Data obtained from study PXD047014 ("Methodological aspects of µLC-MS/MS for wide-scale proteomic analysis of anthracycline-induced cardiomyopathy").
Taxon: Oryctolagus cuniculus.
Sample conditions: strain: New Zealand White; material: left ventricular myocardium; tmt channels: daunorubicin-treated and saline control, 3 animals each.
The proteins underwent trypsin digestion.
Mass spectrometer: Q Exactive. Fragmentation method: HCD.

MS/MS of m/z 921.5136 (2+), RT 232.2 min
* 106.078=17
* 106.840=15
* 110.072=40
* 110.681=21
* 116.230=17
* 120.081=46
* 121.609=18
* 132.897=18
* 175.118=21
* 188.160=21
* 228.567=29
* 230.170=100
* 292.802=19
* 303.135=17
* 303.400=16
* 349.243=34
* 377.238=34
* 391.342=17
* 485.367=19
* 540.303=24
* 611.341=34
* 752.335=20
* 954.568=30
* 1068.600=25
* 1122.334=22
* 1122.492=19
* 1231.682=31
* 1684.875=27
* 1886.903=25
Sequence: [TMT6plex]-FYAYNPLAGGLLTGR 90%
Modifications: a TMT 6/10/11-plex tag on the N-terminus
Formula: C84[13C]4H133N20[15N]O22
Mass error: +4.8 ppm
Protein match: Aldo-keto reductase family 7 like/pseudo (AKR7L, G1SCQ1)
Position in protein: 202-216
Measured neutral mass: 1841.013 Da
Fragment matches: 230.170 = cleaved tag, 120.081 = imm F, 377.238 = b1, 611.341 = b3, 349.243 = a1, 1231.682 = y12, 954.568 = y10, 1068.600 = y11, 540.303 = b2, 175.118 = y1